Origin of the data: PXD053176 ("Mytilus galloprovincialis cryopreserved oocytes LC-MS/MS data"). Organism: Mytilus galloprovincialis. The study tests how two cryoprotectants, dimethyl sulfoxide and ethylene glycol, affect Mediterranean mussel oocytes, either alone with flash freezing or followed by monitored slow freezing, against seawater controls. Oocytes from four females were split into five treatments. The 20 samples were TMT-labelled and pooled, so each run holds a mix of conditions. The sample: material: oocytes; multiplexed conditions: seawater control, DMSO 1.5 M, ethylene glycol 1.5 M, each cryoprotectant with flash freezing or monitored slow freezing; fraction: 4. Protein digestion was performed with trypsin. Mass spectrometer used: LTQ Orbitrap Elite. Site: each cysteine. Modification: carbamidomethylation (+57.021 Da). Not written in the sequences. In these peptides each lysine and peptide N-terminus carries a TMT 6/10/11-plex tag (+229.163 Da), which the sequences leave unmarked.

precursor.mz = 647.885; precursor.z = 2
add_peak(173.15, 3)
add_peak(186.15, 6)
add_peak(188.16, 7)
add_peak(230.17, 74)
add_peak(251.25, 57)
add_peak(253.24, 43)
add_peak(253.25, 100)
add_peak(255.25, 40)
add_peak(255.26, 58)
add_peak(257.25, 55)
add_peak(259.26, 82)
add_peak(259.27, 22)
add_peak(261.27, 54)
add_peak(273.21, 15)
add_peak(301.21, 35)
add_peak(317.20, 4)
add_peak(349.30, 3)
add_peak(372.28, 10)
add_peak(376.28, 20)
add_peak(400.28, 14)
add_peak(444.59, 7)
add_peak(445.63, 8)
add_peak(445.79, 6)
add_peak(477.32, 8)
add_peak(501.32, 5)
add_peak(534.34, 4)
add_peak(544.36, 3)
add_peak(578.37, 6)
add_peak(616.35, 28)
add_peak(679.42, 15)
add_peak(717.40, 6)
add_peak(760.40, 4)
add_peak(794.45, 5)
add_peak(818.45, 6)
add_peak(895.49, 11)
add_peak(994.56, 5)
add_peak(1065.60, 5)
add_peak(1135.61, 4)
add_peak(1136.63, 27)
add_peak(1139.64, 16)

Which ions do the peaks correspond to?
376.28 (y1); 477.32 (y2); 578.37 (y3); 679.42 (y4); 794.45 (y5); 895.49 (y6); 994.56 (y7); 301.21 (b1); 400.28 (b2); 501.32 (b3); 616.35 (b4); 717.40 (b5); 818.45 (b6); 273.21 (a1); 372.28 (a2); 230.17 (cleaved tag)

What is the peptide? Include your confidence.
AVTDTTTK
Match confidence: 0.99

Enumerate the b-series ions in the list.
b1, b2, b3, b4, b5 and b6.

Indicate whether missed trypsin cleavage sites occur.
No missed cleavages.

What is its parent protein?
RRM domain-containing protein (MGAL_10B037516, A0A8B6ER87), residues 559 to 566.